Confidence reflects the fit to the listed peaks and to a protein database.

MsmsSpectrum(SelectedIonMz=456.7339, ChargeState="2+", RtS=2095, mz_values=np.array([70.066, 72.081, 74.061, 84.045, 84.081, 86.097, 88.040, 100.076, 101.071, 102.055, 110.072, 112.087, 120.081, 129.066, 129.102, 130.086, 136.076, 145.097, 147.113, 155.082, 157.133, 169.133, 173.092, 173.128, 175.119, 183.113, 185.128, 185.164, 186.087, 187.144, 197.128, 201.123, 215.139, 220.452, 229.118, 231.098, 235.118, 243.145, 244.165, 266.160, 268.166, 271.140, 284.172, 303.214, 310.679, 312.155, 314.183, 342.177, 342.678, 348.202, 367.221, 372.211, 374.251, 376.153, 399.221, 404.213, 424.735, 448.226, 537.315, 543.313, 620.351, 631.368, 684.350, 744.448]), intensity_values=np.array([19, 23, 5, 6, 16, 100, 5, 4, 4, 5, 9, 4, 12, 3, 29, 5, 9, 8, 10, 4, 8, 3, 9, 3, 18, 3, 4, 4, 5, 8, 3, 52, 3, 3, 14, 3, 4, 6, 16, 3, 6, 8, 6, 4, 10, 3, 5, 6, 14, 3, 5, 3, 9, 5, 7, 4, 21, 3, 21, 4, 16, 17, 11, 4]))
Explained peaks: 201.12 a2; 72.08 imm. V; 537.32 y4; 424.74 precursor-CH4SO 2+; 175.12 y1; 620.35 y5-CH4SO; 84.08 imm. K-NH3; 229.12 b2; 342.68 y5 2+; 120.08 imm. F; 684.35 y5; 310.68 y5-CH4SO 2+; 376.15 b3; 112.09 imm. R-NH3; 303.21 y2; 312.16 b3-CH4SO; 448.23 precursor-NH3 2+
Putative IDs:
- (ac)-VSM(ox)SFKR (90%)
Intensity explained: 38%
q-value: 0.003
From protein: Lysosomal-associated transmembrane protein 4A (LAPTM4A, Q15012)
Species: Homo sapiens
Neutral mass: 911.453 Da
Residues the ladder does not order: V1-S2, S4-F5

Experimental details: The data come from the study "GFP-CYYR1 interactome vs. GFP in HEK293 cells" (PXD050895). Species: Homo sapiens. Recorded for this sample: strain: HEK293; material: cell lysate; extract: GFP-Trap affinity pull-down. Protease for the digest: trypsin. Instrument: Q Exactive HF-X, HCD.